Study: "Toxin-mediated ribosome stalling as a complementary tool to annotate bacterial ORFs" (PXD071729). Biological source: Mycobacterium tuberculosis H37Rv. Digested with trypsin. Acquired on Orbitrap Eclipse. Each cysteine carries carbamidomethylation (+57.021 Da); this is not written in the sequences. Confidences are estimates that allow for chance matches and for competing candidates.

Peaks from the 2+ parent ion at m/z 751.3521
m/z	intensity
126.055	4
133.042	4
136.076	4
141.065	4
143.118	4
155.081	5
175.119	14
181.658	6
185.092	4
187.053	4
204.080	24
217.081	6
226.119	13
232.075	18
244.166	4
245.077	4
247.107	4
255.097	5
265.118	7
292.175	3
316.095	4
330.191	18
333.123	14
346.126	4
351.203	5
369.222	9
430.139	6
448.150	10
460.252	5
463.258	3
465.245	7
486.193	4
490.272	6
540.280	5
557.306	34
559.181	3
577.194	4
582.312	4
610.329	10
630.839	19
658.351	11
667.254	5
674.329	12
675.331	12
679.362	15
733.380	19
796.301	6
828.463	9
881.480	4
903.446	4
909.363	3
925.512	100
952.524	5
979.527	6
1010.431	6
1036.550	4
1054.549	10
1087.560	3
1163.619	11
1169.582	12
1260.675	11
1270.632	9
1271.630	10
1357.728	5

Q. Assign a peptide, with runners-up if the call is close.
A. CATDEPGLTPGVER
Reliability: 99%

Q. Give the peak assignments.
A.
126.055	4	n/a
133.042	4	a1
136.076	4	n/a
141.065	4	n/a
143.118	4	n/a
155.081	5	PG internal
175.119	14	y1
181.658	6	n/a
185.092	4	n/a
187.053	4	n/a
204.080	24	a2
217.081	6	TD internal
226.119	13	n/a
232.075	18	b2
244.166	4	n/a
245.077	4	DE internal
247.107	4	n/a
255.097	5	n/a
265.118	7	n/a
292.175	3	n/a
316.095	4	n/a
330.191	18	n/a
333.123	14	b3
346.126	4	TDE internal
351.203	5	n/a
369.222	9	n/a
430.139	6	b4-18
448.150	10	b4
460.252	5	y4
463.258	3	y9^2
465.245	7	n/a
486.193	4	n/a
490.272	6	n/a
540.280	5	y5-17
557.306	34	y5
559.181	3	b5-18
577.194	4	b5
582.312	4	n/a
610.329	10	n/a
630.839	19	n/a
658.351	11	y6
667.254	5	n/a
674.329	12	n/a
675.331	12	n/a
679.362	15	n/a
733.380	19	n/a
796.301	6	n/a
828.463	9	y8
881.480	4	n/a
903.446	4	n/a
909.363	3	n/a
925.512	100	y9
952.524	5	n/a
979.527	6	n/a
1010.431	6	n/a
1036.550	4	y10-18
1054.549	10	y10
1087.560	3	n/a
1163.619	11	n/a
1169.582	12	y11
1260.675	11	n/a
1270.632	9	y12
1271.630	10	y12 iso1
1357.728	5	n/a

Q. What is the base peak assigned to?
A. The annotation at m/z 925.512 is y9, which stands for the last 9 residues (PGLTPGVER), charge 1+.

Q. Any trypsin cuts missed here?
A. The peptide contains none.

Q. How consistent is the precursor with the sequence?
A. Calc. m/z 751.3512, error +1.2 ppm.